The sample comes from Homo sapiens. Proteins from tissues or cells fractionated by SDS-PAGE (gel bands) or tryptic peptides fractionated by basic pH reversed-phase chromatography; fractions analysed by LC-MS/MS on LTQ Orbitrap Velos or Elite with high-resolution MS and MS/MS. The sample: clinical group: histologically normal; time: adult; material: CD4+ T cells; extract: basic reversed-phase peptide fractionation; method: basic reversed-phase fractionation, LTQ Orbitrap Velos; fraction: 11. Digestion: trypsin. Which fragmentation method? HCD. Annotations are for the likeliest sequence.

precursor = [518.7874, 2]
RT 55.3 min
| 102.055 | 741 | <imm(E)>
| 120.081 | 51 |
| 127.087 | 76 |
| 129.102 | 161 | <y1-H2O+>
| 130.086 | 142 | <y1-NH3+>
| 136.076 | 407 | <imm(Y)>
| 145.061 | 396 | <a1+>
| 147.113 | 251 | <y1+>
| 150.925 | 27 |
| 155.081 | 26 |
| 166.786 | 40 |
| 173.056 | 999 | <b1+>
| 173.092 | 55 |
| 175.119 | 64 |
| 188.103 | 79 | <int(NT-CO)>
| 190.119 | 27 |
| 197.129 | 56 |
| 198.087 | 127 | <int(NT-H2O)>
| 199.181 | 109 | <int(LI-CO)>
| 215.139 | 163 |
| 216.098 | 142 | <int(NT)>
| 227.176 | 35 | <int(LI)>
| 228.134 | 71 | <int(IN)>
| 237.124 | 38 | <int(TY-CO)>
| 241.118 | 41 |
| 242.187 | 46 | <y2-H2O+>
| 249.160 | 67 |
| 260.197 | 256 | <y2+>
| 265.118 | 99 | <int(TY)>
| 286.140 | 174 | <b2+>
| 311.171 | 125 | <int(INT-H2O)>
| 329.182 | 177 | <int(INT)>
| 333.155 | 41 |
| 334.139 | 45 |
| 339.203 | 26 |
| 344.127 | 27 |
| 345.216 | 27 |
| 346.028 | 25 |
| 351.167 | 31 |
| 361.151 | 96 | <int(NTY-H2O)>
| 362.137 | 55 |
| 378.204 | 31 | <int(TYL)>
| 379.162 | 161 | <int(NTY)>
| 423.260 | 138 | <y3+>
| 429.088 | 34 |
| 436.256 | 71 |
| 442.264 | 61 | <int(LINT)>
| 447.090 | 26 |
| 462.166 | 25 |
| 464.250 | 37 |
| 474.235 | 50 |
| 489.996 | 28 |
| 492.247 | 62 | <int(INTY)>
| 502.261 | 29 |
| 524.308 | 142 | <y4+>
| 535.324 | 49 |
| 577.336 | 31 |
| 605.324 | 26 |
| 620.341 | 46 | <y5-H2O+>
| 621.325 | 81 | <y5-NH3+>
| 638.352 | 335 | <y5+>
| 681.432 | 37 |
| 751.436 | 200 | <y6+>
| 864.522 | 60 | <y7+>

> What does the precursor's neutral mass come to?
A neutral mass of 1035.560 Da follows from (m/z − 1.00728) × 2.

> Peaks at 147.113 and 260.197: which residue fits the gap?
Gap of 113.084 observed, consistent with residue mass 113.084 for leucine or isoleucine (L/I).

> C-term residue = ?
K = lysine.

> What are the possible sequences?
  (carb)-ELINTYLK (99%)